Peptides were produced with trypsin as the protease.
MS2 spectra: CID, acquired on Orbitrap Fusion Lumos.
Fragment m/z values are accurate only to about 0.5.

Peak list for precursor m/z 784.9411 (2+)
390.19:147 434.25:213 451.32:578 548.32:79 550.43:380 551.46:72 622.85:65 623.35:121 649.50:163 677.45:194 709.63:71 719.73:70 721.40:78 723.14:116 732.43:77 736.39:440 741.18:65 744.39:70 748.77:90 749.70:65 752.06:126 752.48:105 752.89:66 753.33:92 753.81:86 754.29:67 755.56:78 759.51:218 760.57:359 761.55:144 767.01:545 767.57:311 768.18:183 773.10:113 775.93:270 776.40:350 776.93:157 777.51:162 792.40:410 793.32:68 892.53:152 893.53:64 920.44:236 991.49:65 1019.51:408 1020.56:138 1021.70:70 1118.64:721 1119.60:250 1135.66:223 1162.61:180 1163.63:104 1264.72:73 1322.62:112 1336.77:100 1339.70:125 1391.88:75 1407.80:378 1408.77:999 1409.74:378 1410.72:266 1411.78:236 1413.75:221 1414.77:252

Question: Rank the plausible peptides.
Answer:
1. (tmtpro)-ENEDQVVK(tmtpro): almost certain

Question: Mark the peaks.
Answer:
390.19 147 unassigned
434.25 213 b1
451.32 578 y1
548.32 79 b2
550.43 380 y2
551.46 72 y2 iso1
622.85 65 unassigned
623.35 121 unassigned
649.50 163 y3
677.45 194 b3
709.63 71 unassigned
719.73 70 unassigned
721.40 78 unassigned
723.14 116 unassigned
732.43 77 unassigned
736.39 440 unassigned
741.18 65 unassigned
744.39 70 unassigned
748.77 90 unassigned
749.70 65 unassigned
752.06 126 unassigned
752.48 105 unassigned
752.89 66 unassigned
753.33 92 unassigned
753.81 86 unassigned
754.29 67 unassigned
755.56 78 unassigned
759.51 218 y4-H2O
760.57 359 unassigned
761.55 144 unassigned
767.01 545 unassigned
767.57 311 unassigned
768.18 183 unassigned
773.10 113 unassigned
775.93 270 prec-H2O++
776.40 350 unassigned
776.93 157 unassigned
777.51 162 y4
792.40 410 b4
793.32 68 b4 iso1
892.53 152 y5
893.53 64 y5 iso1
920.44 236 b5
991.49 65 a6
1019.51 408 b6
1020.56 138 b6 iso1
1021.70 70 unassigned
1118.64 721 b7
1119.60 250 b7 iso1
1135.66 223 y7
1162.61 180 unassigned
1163.63 104 unassigned
1264.72 73 unassigned
1322.62 112 unassigned
1336.77 100 unassigned
1339.70 125 unassigned
1391.88 75 unassigned
1407.80 378 unassigned
1408.77 999 unassigned
1409.74 378 unassigned
1410.72 266 unassigned
1411.78 236 unassigned
1413.75 221 unassigned
1414.77 252 unassigned

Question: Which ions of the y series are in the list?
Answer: y1, y2, y3, y4, y5 and y7.

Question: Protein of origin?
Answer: 2-hydroxyacyl-CoA lyase 2 (ILVBL, A1L0T0), residues 592 to 599.

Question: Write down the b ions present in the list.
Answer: b1, b2, b3, b4, b5, b6 and b7.

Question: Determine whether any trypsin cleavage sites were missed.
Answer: There are none.